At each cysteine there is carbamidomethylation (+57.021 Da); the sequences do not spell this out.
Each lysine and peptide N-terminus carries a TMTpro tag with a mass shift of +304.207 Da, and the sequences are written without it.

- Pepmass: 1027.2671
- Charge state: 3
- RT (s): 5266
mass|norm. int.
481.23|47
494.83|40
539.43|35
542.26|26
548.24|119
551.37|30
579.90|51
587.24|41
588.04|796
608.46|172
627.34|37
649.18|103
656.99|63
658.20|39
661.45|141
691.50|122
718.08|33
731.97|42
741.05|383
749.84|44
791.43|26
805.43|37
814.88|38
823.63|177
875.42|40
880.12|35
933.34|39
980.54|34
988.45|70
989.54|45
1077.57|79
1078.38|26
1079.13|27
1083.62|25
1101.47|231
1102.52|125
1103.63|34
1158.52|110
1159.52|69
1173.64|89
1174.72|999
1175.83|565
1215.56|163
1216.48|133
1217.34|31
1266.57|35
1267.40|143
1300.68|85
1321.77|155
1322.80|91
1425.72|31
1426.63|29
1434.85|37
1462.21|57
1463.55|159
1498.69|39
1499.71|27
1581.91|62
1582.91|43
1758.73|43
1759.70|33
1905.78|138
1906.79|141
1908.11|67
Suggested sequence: CP(+15.99)APELLGGPSVFLFPPKPK (prob. 0.65); or CPAP(+15.99)ELLGGPSVFLFPPKPK (prob. 0.05); or something unlisted (prob. 0.30)
Neutral mass: 3078.779 Da
Annotated peaks (top candidate): 539.43 -> y4^2+, 548.24 -> y2, 588.04 -> y5^2+, 608.46 -> b9^2+, 649.18 -> b3, 656.99 -> b10^2+, 661.45 -> y6^2+, 691.50 -> b11-H2O^2+, 718.08 -> y7^2+, 741.05 -> b12-H2O^2+, 749.84 -> b12^2+, 791.43 -> y8^2+, 823.63 -> b13^2+, 880.12 -> b14^2+, 980.54 -> y3, 988.45 -> b6, 989.54 -> b6 iso1, 1077.57 -> y4, 1078.38 -> y4 iso1, 1101.47 -> b7, 1102.52 -> b7 iso1, 1158.52 -> b8, 1159.52 -> b8 iso1, 1174.72 -> y5, 1175.83 -> y5 iso1, 1215.56 -> b9, 1216.48 -> b9 iso1, 1266.57 -> b18^2+, 1321.77 -> y6, 1322.80 -> y6 iso1, 1434.85 -> y7, 1498.69 -> b12, 1499.71 -> b12 iso1, 1581.91 -> y8, 1582.91 -> y8 iso1, 1758.73 -> b14, 1759.70 -> b14 iso1, 1905.78 -> b15, 1906.79 -> b15 iso1

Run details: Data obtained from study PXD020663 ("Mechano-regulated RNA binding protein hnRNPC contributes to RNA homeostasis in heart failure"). Organism(s): Homo sapiens. Proteins were digested with trypsin. Spectra from Orbitrap Fusion Lumos, fragmentation method CID. Fragment m/z values are accurate only to about 0.5.